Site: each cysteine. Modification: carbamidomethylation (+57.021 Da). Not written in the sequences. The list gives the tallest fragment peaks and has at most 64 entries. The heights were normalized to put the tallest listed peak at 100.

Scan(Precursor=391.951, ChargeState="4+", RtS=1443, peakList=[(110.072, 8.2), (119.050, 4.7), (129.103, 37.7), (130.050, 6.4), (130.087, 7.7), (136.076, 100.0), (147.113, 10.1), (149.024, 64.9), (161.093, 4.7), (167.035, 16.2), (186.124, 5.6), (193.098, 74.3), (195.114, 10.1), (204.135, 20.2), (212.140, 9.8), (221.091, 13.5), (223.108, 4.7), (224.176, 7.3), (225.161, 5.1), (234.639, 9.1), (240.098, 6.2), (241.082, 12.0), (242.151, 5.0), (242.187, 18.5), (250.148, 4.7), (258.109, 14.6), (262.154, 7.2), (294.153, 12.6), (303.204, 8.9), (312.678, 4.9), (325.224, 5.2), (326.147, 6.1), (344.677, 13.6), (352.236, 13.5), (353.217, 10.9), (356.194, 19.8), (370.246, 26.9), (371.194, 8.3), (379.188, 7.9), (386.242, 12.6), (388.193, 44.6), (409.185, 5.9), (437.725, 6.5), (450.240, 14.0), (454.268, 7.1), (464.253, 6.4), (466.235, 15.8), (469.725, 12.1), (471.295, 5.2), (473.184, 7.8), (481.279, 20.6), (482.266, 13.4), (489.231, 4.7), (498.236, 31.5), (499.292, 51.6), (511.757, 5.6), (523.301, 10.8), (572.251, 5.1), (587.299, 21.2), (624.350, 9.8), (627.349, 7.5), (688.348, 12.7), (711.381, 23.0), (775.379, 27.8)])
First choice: KLQEAGYSTHM[+15.9949]VGK
Certainty: 0.99
PTMs: oxidation on M11
Formula: C67H109N19O22S
Monoisotopic mass: 1563.7715 Da
Organism: Homo sapiens
Ion assignments: 136.076 [imm. Y] | 193.098 [int. GY-28] | 499.292 [b4] | 388.193 [y7^2] | 129.103 [y1-18] | 498.236 [y9^2] | 775.379 [y7] | 370.246 [b3] | 711.381 [y7-64] | 587.299 [y5] | 481.279 [b4-18] | 204.135 [y2] | 356.194 [y7-64^2] | 242.187 [b2] | 466.235 [y9-64^2] | 258.109 [int. QE] | 450.240 [y4] | 344.677 [y6^2] | 352.236 [b3-18] | 221.091 [int. GY] | 482.266 [b4-17] | 688.348 [y6] | 294.153 [y5^2] | 386.242 [y4-64] | 469.725 [y8^2] | 353.217 [b3-17] | 523.301 [y5-64] | 147.113 [y1] | 624.350 [y6-64] | 303.204 [y3] | 371.194 [int. LQE] | 110.072 [imm. H] | 379.188 [y7-18^2] | 473.184 [int. STHM[+15.9949]] | 130.087 [y1-17] | 627.349 [b6] | 224.176 [b2-18] | 262.154 [y5-64^2] | 437.725 [y8-64^2] | 240.098 [int. QE-18] | 326.147 [int. STH] | 186.124 [y2-18] | 471.295 [a4] | 225.161 [b2-17] | 242.151 [int. LQ] | 312.678 [y6-64^2] | 489.231 [y9-18^2] | 250.148 [b4^2]

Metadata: This one is from Homo sapiens. The spectra were recorded with HCD fragmentation.